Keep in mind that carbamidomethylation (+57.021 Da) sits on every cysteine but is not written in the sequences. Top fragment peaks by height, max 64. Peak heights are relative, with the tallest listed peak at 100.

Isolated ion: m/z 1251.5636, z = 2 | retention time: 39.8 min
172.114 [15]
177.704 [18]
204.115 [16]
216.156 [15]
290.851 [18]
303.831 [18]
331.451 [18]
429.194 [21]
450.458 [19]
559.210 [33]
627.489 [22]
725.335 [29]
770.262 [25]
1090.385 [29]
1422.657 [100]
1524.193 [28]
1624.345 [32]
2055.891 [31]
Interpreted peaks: 725.335: y6, 1422.657: y13
Candidate: QEMFDTAASVPGEETAIFAEACK (0.60) or other (0.40)
Precursor neutral mass: 2501.113 Da

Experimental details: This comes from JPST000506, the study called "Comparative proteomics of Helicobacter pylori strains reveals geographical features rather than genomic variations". Recorded for this sample: organism: Helicobacter pylori. Digestion of the proteins employed trypsin.